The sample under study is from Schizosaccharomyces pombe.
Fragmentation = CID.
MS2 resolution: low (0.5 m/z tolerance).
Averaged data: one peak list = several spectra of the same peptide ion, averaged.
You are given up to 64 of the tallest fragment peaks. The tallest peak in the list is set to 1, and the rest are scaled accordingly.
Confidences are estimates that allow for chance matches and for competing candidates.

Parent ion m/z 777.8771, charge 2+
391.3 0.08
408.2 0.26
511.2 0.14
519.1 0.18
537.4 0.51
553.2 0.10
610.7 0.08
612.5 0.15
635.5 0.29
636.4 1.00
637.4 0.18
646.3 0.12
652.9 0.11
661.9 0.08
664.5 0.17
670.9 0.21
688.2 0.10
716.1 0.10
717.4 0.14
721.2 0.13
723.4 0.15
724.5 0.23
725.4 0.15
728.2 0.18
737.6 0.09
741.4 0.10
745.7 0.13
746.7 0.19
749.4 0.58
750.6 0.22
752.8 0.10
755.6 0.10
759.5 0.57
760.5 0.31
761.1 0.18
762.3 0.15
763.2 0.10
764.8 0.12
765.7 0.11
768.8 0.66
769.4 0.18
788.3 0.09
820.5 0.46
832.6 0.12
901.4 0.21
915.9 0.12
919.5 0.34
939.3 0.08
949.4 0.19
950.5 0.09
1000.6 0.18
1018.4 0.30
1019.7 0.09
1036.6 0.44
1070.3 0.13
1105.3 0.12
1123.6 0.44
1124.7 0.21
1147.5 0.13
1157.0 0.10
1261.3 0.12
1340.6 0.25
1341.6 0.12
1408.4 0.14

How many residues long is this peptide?
The peptide has 14 residues.

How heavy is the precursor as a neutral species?
It comes to 1553.740 Da, via (m/z − 1.00728) × 2.

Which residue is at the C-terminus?
K (lysine).

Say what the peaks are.
408.2 (y3 +NFK), 537.4 (y4 +E), 636.4 (y5 +V), 749.4 (y6 +I), 820.5 (y7 +A), 949.4 (y8 +E), 1036.6 (y9 +S), 1123.6 (y10 +S), 1340.6 (y12 +GC[Carbamidomethyl]), 670.9 (y12^2), 919.5 (b9), 1018.4 (b10 +V), 1147.5 (b11 +E), 391.3 (y3-NH3), 717.4 (b7-H2O), 788.3 (b8-H2O), 901.4 (b9-H2O), 1000.6 (b10-H2O), 768.8 (prec-H2O^2), 637.4 (y5 iso1), 750.6 (y6 iso1), 950.5 (y8 iso1), 1124.7 (y10 iso1), 1341.6 (y12 iso1)

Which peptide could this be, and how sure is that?
LTGC[Carbamidomethyl]SSEAIVENFK (99%)

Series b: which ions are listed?
b9, b10 and b11.

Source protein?
Histone transcription regulator 3 homolog (hip3, P87315), residues 623 to 636.

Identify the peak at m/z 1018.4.
m/z 1018.4 corresponds to b10, i.e. the first 10 residues (LTGCSSEAIV), charge 1+.